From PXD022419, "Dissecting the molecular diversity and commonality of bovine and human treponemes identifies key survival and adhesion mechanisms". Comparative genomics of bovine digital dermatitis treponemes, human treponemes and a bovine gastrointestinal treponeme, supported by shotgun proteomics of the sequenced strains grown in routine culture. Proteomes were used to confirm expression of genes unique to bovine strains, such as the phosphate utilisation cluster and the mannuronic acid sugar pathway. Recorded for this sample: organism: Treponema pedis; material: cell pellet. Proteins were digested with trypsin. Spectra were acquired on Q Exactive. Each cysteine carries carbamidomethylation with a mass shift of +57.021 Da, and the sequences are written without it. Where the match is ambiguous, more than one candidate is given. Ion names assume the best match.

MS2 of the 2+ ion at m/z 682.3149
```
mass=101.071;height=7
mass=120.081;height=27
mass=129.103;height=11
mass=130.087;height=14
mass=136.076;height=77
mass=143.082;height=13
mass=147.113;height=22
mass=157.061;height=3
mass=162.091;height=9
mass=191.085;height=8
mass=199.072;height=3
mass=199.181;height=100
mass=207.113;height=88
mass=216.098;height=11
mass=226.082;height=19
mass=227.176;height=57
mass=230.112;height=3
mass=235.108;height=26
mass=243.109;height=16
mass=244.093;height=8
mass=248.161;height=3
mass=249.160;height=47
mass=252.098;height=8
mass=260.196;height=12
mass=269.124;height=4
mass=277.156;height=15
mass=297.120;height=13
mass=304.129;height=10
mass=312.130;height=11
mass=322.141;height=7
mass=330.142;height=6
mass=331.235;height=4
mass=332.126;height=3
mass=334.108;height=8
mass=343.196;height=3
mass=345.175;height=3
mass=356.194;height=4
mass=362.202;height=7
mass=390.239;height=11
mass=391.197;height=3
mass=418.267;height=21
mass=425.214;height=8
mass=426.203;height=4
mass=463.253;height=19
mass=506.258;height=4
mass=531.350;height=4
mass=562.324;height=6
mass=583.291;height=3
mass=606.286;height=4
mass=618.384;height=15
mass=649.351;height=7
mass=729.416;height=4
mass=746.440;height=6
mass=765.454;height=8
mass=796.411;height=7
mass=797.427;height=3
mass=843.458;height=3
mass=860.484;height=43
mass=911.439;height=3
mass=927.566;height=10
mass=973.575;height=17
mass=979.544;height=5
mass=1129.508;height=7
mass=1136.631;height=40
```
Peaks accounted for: 147.113 y1 +K | 248.161 y2 +T | 362.202 y3 +N | 463.253 y4 +T | 562.324 y5 +V | 649.351 y6 +S | 796.411 y7 +F | 911.439 y8 +D | 1129.508 y10 +SM | 235.108 b2 +SF | 322.141 b3 +S | 129.103 y1-H2O | 130.087 y1-NH3 | 345.175 y3-NH3 | 304.129 b3-H2O | 207.113 a2 | 334.108 SMD internal | 120.081 Imm-F
Matches:
#1 SFSMDFSVTNTK	99%
PTMs: none
Molecular formula: C59H90N14O21S
Calculated mass: 1362.6126 Da
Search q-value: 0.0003
Order not shown by the fragments: S1-F2